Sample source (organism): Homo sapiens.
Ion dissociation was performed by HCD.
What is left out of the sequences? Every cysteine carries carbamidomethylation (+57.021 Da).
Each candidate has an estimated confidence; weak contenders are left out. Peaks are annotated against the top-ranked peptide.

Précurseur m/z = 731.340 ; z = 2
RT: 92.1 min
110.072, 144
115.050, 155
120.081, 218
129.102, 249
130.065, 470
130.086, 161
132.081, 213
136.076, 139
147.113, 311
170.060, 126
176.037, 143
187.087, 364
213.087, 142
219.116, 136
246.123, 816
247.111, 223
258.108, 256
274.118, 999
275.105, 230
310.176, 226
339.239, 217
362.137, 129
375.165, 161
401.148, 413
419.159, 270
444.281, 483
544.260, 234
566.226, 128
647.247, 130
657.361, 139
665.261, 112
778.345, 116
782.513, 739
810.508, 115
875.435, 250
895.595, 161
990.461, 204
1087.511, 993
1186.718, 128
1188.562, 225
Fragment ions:
- 147.113: y1
- 310.176: y2
- 657.361: y5
- 875.435: y7
- 990.461: y8
- 1087.511: y9
- 544.260: y9^2+
- 1188.562: y10
- 274.118: b2
- 375.165: b3
- 129.102: y1-H2O
- 130.086: y1-NH3
- 246.123: a2
- 213.087: internal-PD
- 665.261: internal-PDSMSF
- 120.081: imm. F
- 136.076: imm. Y
Possible sequences: {"SWTPDSMSFIYK": 0.99}
Mods: none | Calculated mass: 1460.6646 Da | Cleavages seen: 7 of 11 | From protein: Phosphatidylinositol-glycan-specific phospholipase D (GPLD1, P80108) | Taxon: Homo sapiens | Measured neutral mass: 1460.665 Da | Residues the ladder does not order: S1-W2, S6-M7, S8-I10